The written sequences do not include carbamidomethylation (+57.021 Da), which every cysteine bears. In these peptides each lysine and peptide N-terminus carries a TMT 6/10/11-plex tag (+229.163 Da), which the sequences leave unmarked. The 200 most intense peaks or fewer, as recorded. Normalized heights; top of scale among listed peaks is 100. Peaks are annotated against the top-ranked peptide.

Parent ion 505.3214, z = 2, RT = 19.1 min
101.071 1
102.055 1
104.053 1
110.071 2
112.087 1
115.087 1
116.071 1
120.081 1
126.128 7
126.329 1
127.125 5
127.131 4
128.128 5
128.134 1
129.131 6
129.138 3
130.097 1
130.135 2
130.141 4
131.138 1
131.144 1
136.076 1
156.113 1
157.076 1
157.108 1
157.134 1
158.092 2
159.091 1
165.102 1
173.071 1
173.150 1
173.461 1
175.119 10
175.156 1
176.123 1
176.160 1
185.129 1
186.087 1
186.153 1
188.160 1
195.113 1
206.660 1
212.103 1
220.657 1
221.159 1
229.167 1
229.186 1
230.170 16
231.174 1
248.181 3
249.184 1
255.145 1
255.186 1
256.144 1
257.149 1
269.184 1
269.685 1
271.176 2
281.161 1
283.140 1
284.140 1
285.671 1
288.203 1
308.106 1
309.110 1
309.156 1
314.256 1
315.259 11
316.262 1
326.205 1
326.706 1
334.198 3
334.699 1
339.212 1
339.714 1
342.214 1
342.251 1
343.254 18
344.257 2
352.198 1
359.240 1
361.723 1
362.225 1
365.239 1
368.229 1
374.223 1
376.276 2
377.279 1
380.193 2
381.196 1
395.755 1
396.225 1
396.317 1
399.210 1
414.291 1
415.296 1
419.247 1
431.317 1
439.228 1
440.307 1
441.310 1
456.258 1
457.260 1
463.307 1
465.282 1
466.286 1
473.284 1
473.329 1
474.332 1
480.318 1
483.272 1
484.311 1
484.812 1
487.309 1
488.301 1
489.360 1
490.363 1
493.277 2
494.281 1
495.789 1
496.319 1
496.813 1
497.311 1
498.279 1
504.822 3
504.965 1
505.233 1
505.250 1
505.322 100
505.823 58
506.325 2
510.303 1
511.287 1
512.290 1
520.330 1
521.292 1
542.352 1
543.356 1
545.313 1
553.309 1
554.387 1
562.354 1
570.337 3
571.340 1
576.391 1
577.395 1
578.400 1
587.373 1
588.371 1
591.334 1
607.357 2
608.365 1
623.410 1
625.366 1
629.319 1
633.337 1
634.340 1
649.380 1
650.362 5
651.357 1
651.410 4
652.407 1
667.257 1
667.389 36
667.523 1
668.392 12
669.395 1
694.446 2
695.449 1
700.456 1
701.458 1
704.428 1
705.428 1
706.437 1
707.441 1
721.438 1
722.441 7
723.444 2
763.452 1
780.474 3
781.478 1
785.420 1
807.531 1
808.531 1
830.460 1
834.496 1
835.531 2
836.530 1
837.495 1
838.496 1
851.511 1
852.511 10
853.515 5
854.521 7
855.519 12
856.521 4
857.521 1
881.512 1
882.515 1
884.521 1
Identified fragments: 175.119 is y1 | 288.203 is y2 | 359.240 is y3 | 473.284 is y4 | 570.337 is y5 | 285.671 is y5²⁺ | 667.389 is y6 | 334.198 is y6²⁺ | 343.254 is b1 | 440.307 is b2 | 722.441 is b5 | 835.531 is b6 | 157.108 is y1-H2O | 158.092 is y1-NH3 | 271.176 is y2-NH3 | 342.214 is y3-NH3 | 456.258 is y4-NH3 | 553.309 is y5-NH3 | 650.362 is y6-NH3 | 704.428 is b5-H2O | 315.259 is a1 | 694.446 is a5 | 807.531 is a6 | 496.319 is precursor-H2O²⁺ | 496.813 is precursor-NH3²⁺ | 505.322 is precursor²⁺ | 157.134 is int. AL-CO | 185.129 is int. AL | 186.087 is int. NA | 195.113 is int. PP | 212.103 is int. PN | 283.140 is int. PNA | 309.156 is int. PPN | 380.193 is int. PPNA | 396.225 is int. PNAL | 493.277 is int. PPNAL | 112.087 is imm R-NH3 | 230.170 is cleaved tag | 126.128 is reporter | 127.125 is reporter | 127.131 is reporter | 128.128 is reporter | 128.134 is reporter | 129.131 is reporter | 129.138 is reporter | 130.135 is reporter | 130.141 is reporter | 131.138 is reporter | 131.144 is reporter | 176.123 is y1 isotope | 231.174 is cleaved tag isotope | 316.262 is a1 isotope | 334.699 is y6²⁺ isotope | 344.257 is b1 isotope | 381.196 is int. PPNA isotope | 441.310 is b2 isotope | 457.260 is y4-NH3 isotope | 494.281 is int. PPNAL isotope | 497.311 is precursor-NH3²⁺ isotope | 505.823 is precursor²⁺ isotope | 506.325 is precursor²⁺ 2nd isotope | 571.340 is y5 isotope | 668.392 is y6 isotope | 669.395 is y6 2nd isotope | 695.449 is a5 isotope | 723.444 is b5 isotope | 808.531 is a6 isotope | 836.530 is b6 isotope
Putative IDs: {"LPPNALR": "almost certain, 99%"}
Formula: C43[13C]4H81N12[15N]O11
Monoisotopic mass: 1008.6283 Da
Bond coverage: 6 of 6
From protein: Enoyl-CoA delta isomerase 2 (ECI2, O75521)
Position in protein: 340-346
Protein's organism: Homo sapiens
Observed mass: 1008.628 Da
Residues the ladder does not order: none

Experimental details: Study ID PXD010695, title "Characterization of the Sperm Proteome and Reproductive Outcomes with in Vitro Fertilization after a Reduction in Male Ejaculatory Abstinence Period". Sample source (organism): Homo sapiens. Enzyme used for proteolysis: trypsin. Fragmentation by HCD; spectra measured on Orbitrap Fusion.